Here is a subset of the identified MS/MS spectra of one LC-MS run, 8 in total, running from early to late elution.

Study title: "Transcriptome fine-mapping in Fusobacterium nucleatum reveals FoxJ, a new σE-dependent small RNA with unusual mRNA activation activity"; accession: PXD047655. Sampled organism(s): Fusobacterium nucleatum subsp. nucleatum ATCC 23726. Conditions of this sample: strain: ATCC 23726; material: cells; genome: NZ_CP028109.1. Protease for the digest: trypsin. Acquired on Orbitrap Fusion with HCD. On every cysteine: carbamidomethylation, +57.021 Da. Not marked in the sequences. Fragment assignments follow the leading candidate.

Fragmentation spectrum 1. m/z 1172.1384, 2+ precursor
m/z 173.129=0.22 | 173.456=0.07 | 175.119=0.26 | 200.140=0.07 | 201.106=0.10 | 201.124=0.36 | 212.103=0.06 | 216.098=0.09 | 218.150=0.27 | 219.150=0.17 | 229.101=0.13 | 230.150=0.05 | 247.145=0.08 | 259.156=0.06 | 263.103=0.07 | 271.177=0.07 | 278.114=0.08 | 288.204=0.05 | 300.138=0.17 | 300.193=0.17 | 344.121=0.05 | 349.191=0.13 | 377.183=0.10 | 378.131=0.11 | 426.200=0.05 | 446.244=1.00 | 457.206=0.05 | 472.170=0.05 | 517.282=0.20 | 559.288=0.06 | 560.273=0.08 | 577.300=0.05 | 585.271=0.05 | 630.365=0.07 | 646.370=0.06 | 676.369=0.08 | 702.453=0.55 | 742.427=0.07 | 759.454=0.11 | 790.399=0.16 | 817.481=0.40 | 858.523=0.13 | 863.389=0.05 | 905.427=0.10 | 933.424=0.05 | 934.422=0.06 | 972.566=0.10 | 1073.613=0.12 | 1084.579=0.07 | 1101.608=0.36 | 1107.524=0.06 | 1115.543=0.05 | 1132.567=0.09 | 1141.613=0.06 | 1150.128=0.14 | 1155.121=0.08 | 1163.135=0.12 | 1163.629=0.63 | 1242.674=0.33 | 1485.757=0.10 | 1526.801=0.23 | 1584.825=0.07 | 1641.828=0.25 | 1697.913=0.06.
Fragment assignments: y1 = 175.119 | y2 = 288.204 | y6 = 702.453 | y7 = 817.481 | y11 = 1242.674 | y13 = 1485.757 | y14 = 1584.825 | y15 = 1697.913 | b5 = 646.370 | b6 = 759.454 | b7 = 858.523 | b8 = 972.566 | b9 = 1101.608 | b13 = 1526.801 | b14 = 1641.828 | y2-NH3 = 271.177 | b6-NH3 = 742.427 | b9-NH3 = 1084.579 | a9 = 1073.613 | p-H2O^2+ = 1163.135 | p-NH3^2+ = 1163.629 | internal IS-CO = 173.129 | internal IS = 201.124 | internal PN = 212.103 | internal FQT = 377.183 | internal PNVD = 426.200
Hits:
  RFQTILVNEPNVDDTISILR - probable, 90%
Precursor error: +1.2 ppm
Taxon: Fusobacterium nucleatum

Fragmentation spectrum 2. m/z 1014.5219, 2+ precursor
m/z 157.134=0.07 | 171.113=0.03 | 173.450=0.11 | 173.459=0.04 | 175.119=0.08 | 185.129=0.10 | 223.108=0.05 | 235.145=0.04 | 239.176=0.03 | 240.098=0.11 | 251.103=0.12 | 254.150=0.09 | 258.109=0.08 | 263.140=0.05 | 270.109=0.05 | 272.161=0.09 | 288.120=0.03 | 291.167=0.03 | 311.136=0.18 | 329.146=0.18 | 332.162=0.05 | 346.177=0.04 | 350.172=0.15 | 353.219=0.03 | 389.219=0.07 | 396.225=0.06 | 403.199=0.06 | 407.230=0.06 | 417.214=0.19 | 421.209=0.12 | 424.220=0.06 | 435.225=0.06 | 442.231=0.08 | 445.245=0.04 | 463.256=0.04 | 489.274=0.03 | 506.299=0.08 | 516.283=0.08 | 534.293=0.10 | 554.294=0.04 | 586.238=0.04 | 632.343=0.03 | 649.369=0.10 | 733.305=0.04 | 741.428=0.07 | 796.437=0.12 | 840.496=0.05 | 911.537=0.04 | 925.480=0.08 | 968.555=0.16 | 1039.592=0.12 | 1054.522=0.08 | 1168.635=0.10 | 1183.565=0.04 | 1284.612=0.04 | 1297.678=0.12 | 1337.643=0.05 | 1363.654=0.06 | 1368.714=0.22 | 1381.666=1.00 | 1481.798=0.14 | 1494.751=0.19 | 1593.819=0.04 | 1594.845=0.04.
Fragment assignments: y1 = 175.119 | y5 = 649.369 | y6 = 796.437 | y7 = 925.480 | y8 = 1054.522 | y9 = 1183.565 | y10 = 1284.612 | y11 = 1381.666 | y12 = 1494.751 | y13 = 1593.819 | b2 = 185.129 | b3 = 272.161 | b4 = 435.225 | b5 = 534.293 | y5-NH3 = 632.343 | y11-H2O = 1363.654 | b3-H2O = 254.150 | b4-H2O = 417.214 | b5-H2O = 516.283 | a2 = 157.134 | a4 = 407.230 | a5 = 506.299 | internal SY-CO = 223.108 | internal YV-CO = 235.145 | internal SY = 251.103 | internal YV = 263.140 | internal SYV-H2O = 332.162 | internal SYV = 350.172 | internal LSYV = 463.256 | internal PTEEE = 586.238 | internal PTEEEF = 733.305
Hits:
  ALSYVIPTEEEFPYTIR - secure, 99%
Precursor error: +2.0 ppm
Taxon: Fusobacterium nucleatum

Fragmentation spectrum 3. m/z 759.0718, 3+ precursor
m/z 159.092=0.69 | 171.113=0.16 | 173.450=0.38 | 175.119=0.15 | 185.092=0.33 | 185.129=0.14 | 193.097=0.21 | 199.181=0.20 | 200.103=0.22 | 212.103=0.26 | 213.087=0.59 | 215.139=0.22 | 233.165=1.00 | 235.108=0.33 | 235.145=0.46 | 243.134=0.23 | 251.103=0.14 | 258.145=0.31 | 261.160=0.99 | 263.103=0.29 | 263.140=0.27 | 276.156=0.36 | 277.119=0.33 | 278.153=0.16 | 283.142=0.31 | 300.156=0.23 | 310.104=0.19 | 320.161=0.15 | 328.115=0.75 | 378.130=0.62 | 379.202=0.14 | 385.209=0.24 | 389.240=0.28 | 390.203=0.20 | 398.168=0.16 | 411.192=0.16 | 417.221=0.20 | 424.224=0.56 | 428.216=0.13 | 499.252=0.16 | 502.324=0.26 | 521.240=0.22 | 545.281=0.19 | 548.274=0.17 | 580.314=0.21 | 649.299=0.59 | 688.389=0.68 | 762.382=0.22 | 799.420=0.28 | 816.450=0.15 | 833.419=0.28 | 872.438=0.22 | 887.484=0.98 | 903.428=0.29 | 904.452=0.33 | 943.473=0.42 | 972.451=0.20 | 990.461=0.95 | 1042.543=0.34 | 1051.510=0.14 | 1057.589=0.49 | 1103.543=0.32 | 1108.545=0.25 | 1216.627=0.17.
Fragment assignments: y2 = 276.156 | y3 = 389.240 | y4 = 502.324 | y6 = 688.389 | y7 = 816.450 | y8 = 887.484 | y10 = 1057.589 | b2 = 261.160 | b3 = 424.224 | b5 = 580.314 | y2-H2O = 258.145 | y7-NH3 = 799.420 | a2 = 233.165 | internal PNA = 283.142 | internal GEL = 300.156 | internal YVG = 320.161 | internal VGID = 385.209 | internal DPNA = 398.168 | internal QGEL = 428.216
Hits:
  LFYVGIDPNAQGIAQGELIEK - secure, 99%
Precursor error: +1.7 ppm
Taxon: Fusobacterium nucleatum

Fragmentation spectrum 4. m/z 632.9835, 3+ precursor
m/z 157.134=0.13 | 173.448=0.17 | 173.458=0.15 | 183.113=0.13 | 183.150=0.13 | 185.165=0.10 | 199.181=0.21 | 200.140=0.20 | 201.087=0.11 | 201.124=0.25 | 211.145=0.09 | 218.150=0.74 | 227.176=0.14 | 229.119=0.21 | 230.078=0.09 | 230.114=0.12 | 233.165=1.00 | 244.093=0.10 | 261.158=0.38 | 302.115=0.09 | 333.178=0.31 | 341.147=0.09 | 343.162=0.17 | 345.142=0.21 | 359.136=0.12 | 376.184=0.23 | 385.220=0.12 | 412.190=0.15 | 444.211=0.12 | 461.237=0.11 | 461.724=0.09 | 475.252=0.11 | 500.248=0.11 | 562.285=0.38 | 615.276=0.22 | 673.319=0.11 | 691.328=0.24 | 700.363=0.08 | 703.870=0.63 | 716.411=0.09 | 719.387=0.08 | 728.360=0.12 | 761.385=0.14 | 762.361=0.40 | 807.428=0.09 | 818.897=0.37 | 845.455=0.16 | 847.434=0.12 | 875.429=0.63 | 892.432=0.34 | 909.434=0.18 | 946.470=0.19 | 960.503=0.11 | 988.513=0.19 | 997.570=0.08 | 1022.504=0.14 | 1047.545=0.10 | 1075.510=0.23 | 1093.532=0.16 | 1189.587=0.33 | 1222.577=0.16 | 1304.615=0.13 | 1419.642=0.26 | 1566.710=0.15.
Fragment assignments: y2 = 218.150 | y3 = 333.178 | y4 = 461.237 | y5 = 562.285 | y6 = 691.328 | y7 = 762.361 | y8 = 909.434 | y12^2+ = 703.870 | y13^2+ = 761.385 | y14^2+ = 818.897 | y15^2+ = 892.432 | b2 = 261.158 | b3 = 376.184 | b7 = 875.429 | b8 = 988.513 | y2-H2O = 200.140 | y2-NH3 = 201.124 | y4-NH3 = 444.211 | y6-H2O = 673.319 | b10-NH3 = 1189.587 | a2 = 233.165 | a7 = 847.434 | internal AE = 201.087 | internal DI = 229.119 | internal TQ = 230.114 | internal QD = 244.093 | internal TQD = 345.142 | internal DIR = 385.220 | internal DDIR = 500.248
Hits:
  LFDDIRDIFAETQDAK - secure, 99%
Precursor error: +1.1 ppm
Taxon: Fusobacterium nucleatum

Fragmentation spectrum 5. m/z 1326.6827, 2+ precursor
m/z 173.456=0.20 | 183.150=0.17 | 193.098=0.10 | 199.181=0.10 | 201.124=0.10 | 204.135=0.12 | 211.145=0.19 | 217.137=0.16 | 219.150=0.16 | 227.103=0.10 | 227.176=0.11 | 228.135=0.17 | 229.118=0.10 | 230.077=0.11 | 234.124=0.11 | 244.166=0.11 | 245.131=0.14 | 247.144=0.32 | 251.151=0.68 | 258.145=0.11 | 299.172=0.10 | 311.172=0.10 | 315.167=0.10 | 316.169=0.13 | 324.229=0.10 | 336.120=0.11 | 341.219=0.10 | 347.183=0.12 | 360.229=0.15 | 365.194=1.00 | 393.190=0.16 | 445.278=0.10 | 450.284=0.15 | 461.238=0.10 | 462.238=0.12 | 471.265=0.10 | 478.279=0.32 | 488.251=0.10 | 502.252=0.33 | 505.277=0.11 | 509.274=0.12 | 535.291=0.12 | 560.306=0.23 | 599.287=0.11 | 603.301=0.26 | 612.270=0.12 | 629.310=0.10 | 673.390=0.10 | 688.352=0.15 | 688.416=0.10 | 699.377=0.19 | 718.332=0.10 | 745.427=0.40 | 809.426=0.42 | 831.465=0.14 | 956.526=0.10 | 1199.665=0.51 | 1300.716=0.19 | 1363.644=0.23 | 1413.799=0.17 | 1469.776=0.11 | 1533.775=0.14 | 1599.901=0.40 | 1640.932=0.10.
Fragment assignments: y4 = 502.252 | y5 = 603.301 | y6 = 718.332 | y12 = 1363.644 | b2 = 251.151 | b3 = 365.194 | b4 = 478.279 | b6 = 688.416 | y2-H2O = 258.145 | b3-H2O = 347.183 | a4 = 450.284 | internal NTV = 315.167 | internal IPL = 324.229 | internal PLIM[+15.9949] = 471.265 | internal PLIM[+15.9949]ID = 699.377
Hits:
  IHNIPLIM[+15.9949]IDIPFSNTVDTPEEK - probable, 90%
Precursor error: -0.3 ppm
Taxon: Fusobacterium nucleatum

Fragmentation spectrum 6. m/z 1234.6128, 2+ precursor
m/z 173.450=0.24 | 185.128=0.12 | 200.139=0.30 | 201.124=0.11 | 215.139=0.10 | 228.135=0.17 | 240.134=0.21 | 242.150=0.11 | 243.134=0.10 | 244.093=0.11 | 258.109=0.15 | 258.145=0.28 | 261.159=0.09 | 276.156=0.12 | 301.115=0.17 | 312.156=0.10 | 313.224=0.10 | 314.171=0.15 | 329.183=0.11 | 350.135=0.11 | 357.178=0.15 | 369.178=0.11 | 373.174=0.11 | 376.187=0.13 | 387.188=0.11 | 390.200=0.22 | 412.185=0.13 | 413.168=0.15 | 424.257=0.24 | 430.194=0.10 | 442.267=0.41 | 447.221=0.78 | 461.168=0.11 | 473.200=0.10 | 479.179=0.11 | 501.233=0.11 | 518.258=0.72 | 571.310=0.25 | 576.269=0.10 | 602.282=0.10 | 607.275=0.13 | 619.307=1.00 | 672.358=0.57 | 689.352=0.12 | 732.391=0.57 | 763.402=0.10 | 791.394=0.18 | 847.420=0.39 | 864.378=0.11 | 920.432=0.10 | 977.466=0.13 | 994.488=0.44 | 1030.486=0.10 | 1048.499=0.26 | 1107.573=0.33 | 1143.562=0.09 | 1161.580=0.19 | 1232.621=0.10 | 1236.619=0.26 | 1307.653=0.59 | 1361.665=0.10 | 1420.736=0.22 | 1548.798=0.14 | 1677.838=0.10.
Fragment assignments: y2 = 276.156 | y3 = 390.200 | y4 = 447.221 | y5 = 518.258 | y6 = 619.307 | y7 = 732.391 | y8 = 847.420 | y9 = 994.488 | y10 = 1107.573 | y11 = 1236.619 | y12 = 1307.653 | y13 = 1420.736 | y14 = 1548.798 | y15 = 1677.838 | b2 = 185.128 | b3 = 313.224 | b4 = 442.267 | b5 = 571.310 | b7 = 791.394 | b8 = 920.432 | b9 = 1048.499 | b10 = 1161.580 | b11 = 1232.621 | b12 = 1361.665 | y2-H2O = 258.145 | y3-NH3 = 373.174 | y4-NH3 = 430.194 | y5-NH3 = 501.233 | y6-NH3 = 602.282 | y9-NH3 = 977.466 | b4-H2O = 424.257 | b9-H2O = 1030.486 | b10-H2O = 1143.562 | a7 = 763.402 | internal AK = 200.139 | internal IT = 215.139 | internal QI = 242.150 | internal EL = 243.134 | internal NE = 244.093 | internal EQ = 258.109 | internal LF = 261.159 | internal GNE = 301.115 | internal IAE = 314.171 | internal AKE = 329.183 | internal EGY = 350.135 | internal KEE-H2O = 369.178 | internal LFD = 376.187 | internal KEE = 387.188 | internal EEGY = 479.179
Hits:
  IAKEEGYEQIAELFDITAGNEK - secure, 99%
Precursor error: -0.3 ppm
Taxon: Fusobacterium nucleatum

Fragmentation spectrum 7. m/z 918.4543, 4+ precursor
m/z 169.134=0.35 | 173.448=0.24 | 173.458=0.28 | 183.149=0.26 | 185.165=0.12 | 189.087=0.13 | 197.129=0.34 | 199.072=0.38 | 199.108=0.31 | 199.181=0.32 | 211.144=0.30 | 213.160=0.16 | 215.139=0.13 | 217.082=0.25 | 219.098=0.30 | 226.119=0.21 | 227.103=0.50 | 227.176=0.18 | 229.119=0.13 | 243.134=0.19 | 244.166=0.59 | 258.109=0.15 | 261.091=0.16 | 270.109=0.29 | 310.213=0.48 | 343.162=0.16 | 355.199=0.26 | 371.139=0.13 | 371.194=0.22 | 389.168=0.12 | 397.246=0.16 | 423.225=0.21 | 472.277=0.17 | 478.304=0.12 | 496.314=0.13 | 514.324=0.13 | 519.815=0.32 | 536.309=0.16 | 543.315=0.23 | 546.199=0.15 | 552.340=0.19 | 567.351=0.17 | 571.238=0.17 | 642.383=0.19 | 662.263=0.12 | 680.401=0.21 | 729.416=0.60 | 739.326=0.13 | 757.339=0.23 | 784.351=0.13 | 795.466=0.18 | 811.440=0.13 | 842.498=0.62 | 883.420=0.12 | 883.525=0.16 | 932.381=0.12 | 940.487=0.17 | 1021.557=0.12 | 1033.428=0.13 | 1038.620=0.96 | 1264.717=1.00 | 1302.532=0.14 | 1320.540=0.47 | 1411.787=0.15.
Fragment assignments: y2 = 244.166 | y4 = 472.277 | y5 = 543.315 | y6 = 642.383 | y7 = 729.416 | y8 = 842.498 | y10 = 1038.620 | y10^2+ = 519.815 | y12 = 1264.717 | y13 = 1411.787 | b2 = 217.082 | b4 = 389.168 | b7 = 662.263 | b13 = 1320.540 | y3-H2O = 355.199 | b2-H2O = 199.072 | b3-H2O = 270.109 | b8-H2O = 757.339 | b13-H2O = 1302.532 | a2 = 189.087 | internal PV-CO = 169.134 | internal PI-CO = 183.149 | internal IV-CO = 185.165 | internal PV = 197.129 | internal PE-CO = 199.108 | internal PI = 211.144 | internal IV = 213.160 | internal TL = 215.139 | internal PE = 227.103 | internal VE = 229.119 | internal LE = 243.134 | internal EQ = 258.109 | internal ME = 261.091 | internal PIV = 310.213 | internal LEQ = 371.194 | internal PVIS = 397.246 | internal PEPV = 423.225 | internal PVISV = 496.314 | internal PEPVI = 536.309 | internal PIVLE = 552.340 | internal PVISVA = 567.351 | internal PIVLEQ = 680.401
Hits:
  DTATGDTLCAENAPIVLEQMEFPEPVISVAVEPK - probable, 90%
Precursor error: +2.4 ppm
Taxon: Fusobacterium nucleatum

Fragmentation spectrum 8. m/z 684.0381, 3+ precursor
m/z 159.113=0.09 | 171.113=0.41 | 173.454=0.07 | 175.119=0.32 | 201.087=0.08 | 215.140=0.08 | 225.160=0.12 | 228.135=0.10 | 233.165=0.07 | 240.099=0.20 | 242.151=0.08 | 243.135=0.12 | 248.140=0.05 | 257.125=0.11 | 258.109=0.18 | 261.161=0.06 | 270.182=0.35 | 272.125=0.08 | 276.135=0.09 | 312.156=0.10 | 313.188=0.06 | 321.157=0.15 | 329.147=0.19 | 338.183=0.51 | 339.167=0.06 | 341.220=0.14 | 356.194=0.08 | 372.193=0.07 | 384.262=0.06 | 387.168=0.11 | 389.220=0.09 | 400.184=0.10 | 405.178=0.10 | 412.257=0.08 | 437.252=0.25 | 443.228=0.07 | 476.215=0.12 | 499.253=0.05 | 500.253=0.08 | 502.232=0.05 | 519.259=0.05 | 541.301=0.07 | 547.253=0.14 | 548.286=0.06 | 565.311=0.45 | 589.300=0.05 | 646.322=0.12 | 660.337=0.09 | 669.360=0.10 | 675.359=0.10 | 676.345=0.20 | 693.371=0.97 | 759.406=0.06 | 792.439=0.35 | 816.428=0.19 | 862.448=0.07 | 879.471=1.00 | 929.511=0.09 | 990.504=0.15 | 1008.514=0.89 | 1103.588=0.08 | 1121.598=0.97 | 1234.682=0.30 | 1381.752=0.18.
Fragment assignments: y1 = 175.119 | y2 = 338.183 | y3 = 437.252 | y4 = 565.311 | y5 = 693.371 | y6 = 792.439 | y7 = 879.471 | y8 = 1008.514 | y9 = 1121.598 | y10 = 1234.682 | y11 = 1381.752 | b2 = 171.113 | b3 = 270.182 | b4 = 341.220 | b5 = 412.257 | b6 = 541.301 | b7 = 669.360 | b8 = 816.428 | b9 = 929.511 | y2-NH3 = 321.157 | y4-NH3 = 548.286 | y5-NH3 = 676.345 | y7-NH3 = 862.448 | y8-H2O = 990.504 | y9-H2O = 1103.588 | a5 = 384.262 | internal AE = 201.087 | internal LE-CO = 215.140 | internal VQ = 228.135 | internal FI-CO = 233.165 | internal EQ-H2O = 240.099 | internal VAA = 242.151 | internal LE = 243.135 | internal QF-CO = 248.140 | internal QQ = 257.125 | internal EQ = 258.109 | internal FI = 261.161 | internal AAE = 272.125 | internal QF = 276.135 | internal AEQ = 329.147 | internal VQQ = 356.194 | internal EQF-H2O = 387.168 | internal QFI = 389.220 | internal AAEQ = 400.184 | internal EQF = 405.178 | internal SVQQ = 443.228 | internal AEQF = 476.215 | internal QQVY = 519.259
Hits:
  GLVAAEQFILESVQQVYR - secure, 99%
Precursor error: +1.5 ppm
Taxon: Fusobacterium nucleatum